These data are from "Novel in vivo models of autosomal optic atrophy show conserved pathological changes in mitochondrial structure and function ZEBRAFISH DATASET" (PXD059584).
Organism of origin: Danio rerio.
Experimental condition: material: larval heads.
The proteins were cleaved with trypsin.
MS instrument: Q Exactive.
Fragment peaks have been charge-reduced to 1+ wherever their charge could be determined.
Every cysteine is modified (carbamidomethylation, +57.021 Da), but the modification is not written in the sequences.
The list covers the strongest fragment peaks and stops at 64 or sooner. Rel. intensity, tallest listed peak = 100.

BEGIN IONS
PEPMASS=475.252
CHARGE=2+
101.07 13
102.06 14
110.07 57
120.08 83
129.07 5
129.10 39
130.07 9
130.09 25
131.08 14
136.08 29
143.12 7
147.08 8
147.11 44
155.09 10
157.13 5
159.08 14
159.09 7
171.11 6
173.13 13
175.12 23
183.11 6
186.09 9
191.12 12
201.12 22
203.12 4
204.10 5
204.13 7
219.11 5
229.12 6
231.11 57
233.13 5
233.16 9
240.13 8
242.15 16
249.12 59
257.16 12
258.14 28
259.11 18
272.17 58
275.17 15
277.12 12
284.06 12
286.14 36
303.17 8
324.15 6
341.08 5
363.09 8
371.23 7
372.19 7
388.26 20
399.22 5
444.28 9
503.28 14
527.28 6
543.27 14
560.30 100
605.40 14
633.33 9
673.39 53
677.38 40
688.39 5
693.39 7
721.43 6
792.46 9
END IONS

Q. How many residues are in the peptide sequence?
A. Length: 8 residues.

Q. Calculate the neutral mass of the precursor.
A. By the relation M = (m/z − 1.00728) × 2, M is 948.489 Da.

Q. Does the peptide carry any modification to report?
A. No reportable modification.

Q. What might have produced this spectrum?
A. EFLGDLQK (confidence 99%)

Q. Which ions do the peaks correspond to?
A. 560.30 is y5+, 120.08 is Imm-F, 249.12 is a2+, 673.39 is y6+, 147.11 is y1+, 129.10 is y1-H2O+, 286.14 is int LGD, 258.14 is y2-NH3+, 130.09 is y1-NH3+, 201.12 is int DL-CO, 388.26 is y3+, 259.11 is b2-H2O+, 242.15 is int LQ, 275.17 is y2+, 543.27 is y5-NH3+, 503.28 is y4+, 102.06 is a1+, 101.07 is Imm-Q, 277.12 is b2+, 257.16 is y2-H2O+, 143.12 is int LG-CO, 372.19 is b3-H2O+, 371.23 is y3-NH3+, 171.11 is int LG, 229.12 is int DL, 399.22 is int LGDL

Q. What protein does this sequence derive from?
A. Septin-8-A (sept8a, Q642H3), residues 330 to 337.

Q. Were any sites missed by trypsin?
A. No missed sites.

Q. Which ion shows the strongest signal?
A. Identity of m/z 560.30: y5+ - the last 5 residues (GDLQK), charge 1+.

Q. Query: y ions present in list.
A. y1, y2, y3, y4, y5 and y6.